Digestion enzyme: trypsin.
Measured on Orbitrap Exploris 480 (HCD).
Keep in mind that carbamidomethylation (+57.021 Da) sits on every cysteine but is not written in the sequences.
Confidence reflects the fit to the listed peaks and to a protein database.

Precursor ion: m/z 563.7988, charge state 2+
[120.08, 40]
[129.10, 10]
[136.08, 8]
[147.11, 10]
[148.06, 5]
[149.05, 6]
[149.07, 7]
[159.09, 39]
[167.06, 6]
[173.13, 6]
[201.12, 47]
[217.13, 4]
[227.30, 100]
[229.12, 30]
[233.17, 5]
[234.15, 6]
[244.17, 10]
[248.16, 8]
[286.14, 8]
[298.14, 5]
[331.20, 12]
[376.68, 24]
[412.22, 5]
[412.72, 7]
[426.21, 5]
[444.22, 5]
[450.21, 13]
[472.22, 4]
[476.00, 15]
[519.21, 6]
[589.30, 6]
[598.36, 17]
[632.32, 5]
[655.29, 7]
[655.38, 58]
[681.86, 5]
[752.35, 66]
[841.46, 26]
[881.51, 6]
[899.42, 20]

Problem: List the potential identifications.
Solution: GDLWGPGLSPK, probability 0.99

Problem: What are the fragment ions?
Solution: 655.38 [y(7)]; 159.09 [Imm-W]; 841.46 [y(8)]; 598.36 [y(6)]; 331.20 [y(3)]; 147.11 [y(1)]; 129.10 [y(1)-H2O]; 244.17 [y(2)]; 286.14 [b(3)]; 412.72 [y(8)-NH3^2]; 444.22 [a(4)]; 472.22 [b(4)]

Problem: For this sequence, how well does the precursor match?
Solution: Calculation gives m/z 563.7982, hence an error of +1.1 ppm.

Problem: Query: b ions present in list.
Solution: b3 and b4.